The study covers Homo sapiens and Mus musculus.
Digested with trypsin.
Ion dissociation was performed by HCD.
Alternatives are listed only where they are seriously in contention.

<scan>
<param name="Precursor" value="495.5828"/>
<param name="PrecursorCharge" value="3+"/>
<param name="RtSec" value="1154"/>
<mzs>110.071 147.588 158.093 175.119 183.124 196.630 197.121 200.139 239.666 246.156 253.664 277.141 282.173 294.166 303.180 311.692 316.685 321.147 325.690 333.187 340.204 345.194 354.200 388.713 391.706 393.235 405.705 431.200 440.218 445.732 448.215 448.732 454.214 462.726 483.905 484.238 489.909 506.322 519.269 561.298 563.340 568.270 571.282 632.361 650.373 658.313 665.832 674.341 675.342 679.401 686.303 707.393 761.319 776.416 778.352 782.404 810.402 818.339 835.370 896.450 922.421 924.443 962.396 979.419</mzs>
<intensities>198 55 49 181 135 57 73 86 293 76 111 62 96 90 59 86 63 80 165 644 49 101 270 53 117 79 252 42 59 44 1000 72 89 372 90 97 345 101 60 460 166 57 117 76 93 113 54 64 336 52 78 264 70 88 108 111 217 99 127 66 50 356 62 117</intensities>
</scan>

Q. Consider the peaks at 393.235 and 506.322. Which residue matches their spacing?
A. A gap of 113.087 fits leucine or isoleucine (L/I), residue mass 113.084.

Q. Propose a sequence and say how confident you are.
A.
1) HRVIGSGCNLDSAR | 99%

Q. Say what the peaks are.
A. y1+ 175.119, y2+ 246.156, y3+ 333.187, y4+ 448.215, y5+ 561.298, y6+ 675.342, y7+ 778.352, y8+ 835.370, y10+ 979.419, y13++ 674.341, b2+ 294.166, b2++ 147.588, b3+ 393.235, b3++ 197.121, b4+ 506.322, b4++ 253.664, b5+ 563.340, b5++ 282.173, b6+ 650.373, b6++ 325.690, b7+ 707.393, b7++ 354.200, b8+ 810.402, b8++ 405.705, b9+ 924.443, b9++ 462.726, b10++ 519.269, y1-NH3+ 158.093, y6-NH3+ 658.313, y7-NH3+ 761.319, y8-NH3+ 818.339, y10-NH3+ 962.396, y13-NH3++ 665.832, b2-NH3+ 277.141, b6-H2O+ 632.361, b6-H2O++ 316.685, b7-H2O++ 345.194, b9-NH3++ 454.214, b11-NH3++ 568.270, a7+ 679.401, a8+ 782.404, a9+ 896.450, prec-NH3+++ 489.909, immonium H 110.071